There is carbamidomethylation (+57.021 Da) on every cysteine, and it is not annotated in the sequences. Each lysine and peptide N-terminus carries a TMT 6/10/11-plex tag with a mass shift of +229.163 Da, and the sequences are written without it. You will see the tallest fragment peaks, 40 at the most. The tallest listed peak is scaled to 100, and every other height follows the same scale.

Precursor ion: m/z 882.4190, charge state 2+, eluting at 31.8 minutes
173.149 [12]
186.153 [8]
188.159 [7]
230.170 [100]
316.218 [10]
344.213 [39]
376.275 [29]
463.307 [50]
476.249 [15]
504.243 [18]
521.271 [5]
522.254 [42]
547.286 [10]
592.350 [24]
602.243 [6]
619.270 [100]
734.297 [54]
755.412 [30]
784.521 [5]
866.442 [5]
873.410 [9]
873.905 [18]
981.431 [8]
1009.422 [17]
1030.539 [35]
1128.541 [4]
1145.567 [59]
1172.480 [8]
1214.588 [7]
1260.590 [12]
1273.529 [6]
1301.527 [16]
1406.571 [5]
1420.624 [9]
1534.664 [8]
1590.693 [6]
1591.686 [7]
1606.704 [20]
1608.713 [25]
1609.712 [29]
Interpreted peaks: [(376.275, "y1"), (463.307, "y2"), (592.350, "y3"), (755.412, "y4"), (1030.539, "y6"), (1145.567, "y7"), (1260.590, "y8"), (1420.624, "y9"), (344.213, "b1"), (504.243, "b2"), (619.270, "b3"), (734.297, "b4"), (1009.422, "b6"), (1172.480, "b7"), (1301.527, "b8"), (866.442, "y5-NH3"), (1128.541, "y7-NH3"), (602.243, "b3-NH3"), (316.218, "a1"), (476.249, "a2"), (981.431, "a6"), (1273.529, "a8"), (873.410, "prec-H2O 2+"), (873.905, "prec-NH3 2+"), (230.170, "whole tag")]
Putative peptide: NCN(+0.98)DFQYESK - 99%
Elemental formula: C70[13C]8H116N16[15N]2O26S; Precursor mass error: -0.2 ppm; Bond coverage: 8 of 9; Protein: 14-3-3 protein eta (Ywhah, P68511); Protein positions: 111-120; Protein's organism: Rattus norvegicus; Precursor neutral mass: 1762.823 Da; Order not shown by the fragments: F5-Q6

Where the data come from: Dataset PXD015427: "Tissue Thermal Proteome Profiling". The sample was sourced from Rattus norvegicus. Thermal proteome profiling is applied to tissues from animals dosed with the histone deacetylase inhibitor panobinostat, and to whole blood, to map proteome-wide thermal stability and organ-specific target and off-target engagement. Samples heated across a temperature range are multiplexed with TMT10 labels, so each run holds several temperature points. Cleaved with trypsin. Acquisition details: instrument Q Exactive, fragmentation HCD.